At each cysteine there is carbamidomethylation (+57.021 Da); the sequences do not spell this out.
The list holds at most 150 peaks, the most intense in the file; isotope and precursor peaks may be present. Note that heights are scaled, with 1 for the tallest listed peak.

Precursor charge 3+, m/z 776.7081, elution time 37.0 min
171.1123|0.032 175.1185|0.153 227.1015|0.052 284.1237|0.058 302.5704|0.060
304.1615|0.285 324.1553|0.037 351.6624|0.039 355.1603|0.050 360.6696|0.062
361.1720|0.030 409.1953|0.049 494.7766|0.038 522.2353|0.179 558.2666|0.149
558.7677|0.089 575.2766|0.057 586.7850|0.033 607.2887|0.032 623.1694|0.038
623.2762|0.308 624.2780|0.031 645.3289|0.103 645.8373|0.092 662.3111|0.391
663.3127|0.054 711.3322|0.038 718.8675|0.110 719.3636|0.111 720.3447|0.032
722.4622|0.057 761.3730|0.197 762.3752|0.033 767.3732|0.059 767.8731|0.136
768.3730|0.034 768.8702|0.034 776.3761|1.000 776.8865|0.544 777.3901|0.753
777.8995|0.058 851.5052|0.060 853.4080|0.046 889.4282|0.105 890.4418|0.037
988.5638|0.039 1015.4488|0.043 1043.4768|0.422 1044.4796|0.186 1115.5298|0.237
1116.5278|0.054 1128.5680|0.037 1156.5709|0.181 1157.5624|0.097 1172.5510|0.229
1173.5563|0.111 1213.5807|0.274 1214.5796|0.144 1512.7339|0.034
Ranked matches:
1. RSYDTPPPEIGPEQVSGVDER (prob. 99%)
Modified residues: none
Molecular formula: C99H154N28O37
Observed mass: 2327.102 Da
Order taken from the database: R1-D4, P8-E9, P12-E13, G17-D19
Fragment annotation: 171.1123 -> int(IG), 175.1185 -> y(1), 227.1015 -> int(PE), 284.1237 -> int(GPE), 304.1615 -> y(2), 324.1553 -> int(PPE), 351.6624 -> b(6)-H2O^2, 355.1603 -> int(PEQ), 360.6696 -> b(6)^2, 361.1720 -> b(6)^2+i, 409.1953 -> b(7)^2, 522.2353 -> b(4), 558.2666 -> y(10)^2, 558.7677 -> y(10)^2+i, 575.2766 -> y(5), 586.7850 -> y(11)^2, 607.2887 -> b(11)^2, 623.2762 -> b(5), 624.2780 -> b(5)+i, 662.3111 -> y(6), 663.3127 -> y(6)+i, 711.3322 -> b(13)-H2O^2, 720.3447 -> b(6), 761.3730 -> y(7), 762.3752 -> y(7)+i, 853.4080 -> y(16)^2, 889.4282 -> y(8), 1043.4768 -> b(9), 1044.4796 -> b(9)+i, 1115.5298 -> y(10), 1116.5278 -> y(10)+i, 1128.5680 -> a(10), 1156.5709 -> b(10), 1172.5510 -> y(11), 1173.5563 -> y(11)+i, 1213.5807 -> b(11), 1214.5796 -> b(11)+i

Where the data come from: Organism(s): Frankia alni. The sample: strain: ACN14a. Protein cleavage by trypsin. The peptides were measured on Q Exactive HF.